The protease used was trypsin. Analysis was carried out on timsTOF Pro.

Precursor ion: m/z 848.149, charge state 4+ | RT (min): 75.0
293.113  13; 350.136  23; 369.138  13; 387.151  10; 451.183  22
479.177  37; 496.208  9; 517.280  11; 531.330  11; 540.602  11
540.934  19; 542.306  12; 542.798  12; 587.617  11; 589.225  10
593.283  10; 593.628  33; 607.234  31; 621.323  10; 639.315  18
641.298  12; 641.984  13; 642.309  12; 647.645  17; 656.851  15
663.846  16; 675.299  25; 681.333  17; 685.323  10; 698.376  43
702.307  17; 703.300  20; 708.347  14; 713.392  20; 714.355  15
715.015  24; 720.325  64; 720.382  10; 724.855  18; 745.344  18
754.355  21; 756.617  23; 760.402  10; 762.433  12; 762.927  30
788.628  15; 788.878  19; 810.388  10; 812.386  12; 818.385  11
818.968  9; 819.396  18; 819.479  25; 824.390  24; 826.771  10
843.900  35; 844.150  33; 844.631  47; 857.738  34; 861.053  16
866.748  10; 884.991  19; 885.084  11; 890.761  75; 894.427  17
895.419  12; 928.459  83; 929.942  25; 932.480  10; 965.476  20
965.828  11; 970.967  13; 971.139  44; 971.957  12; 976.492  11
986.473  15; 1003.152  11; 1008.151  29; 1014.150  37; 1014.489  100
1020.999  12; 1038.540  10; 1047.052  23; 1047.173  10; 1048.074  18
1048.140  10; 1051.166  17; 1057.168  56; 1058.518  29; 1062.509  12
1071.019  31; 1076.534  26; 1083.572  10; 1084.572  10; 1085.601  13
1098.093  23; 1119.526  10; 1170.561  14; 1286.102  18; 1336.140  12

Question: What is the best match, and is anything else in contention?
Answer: GYEEQIVTMTEHLASMNEHITSQNDKIDR
Confidence: secure

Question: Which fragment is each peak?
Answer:
1014.489,y26 3+ M+1
928.459,y24 3+
890.761,y23 3+
720.325,b6
1057.168,y27 3+
971.139,y25 3+
1014.150,y26 3+
479.177,b4
843.900,precursor-NH3 4+
857.738,y22 3+
844.150,precursor-NH3 4+ M+1
607.234,b5
1058.518,y9-H2O
1076.534,y9
929.942,y16 2+
350.136,b3
451.183,a4
703.300,b6-NH3
819.396,b7
1286.102,y22 2+
702.307,b6-H2O
894.427,y15 2+
663.846,y11 2+
986.473,y17 2+
531.330,y4
760.402,y6
387.151,internal-EEQ
1119.526,y19 2+
589.225,b5-H2O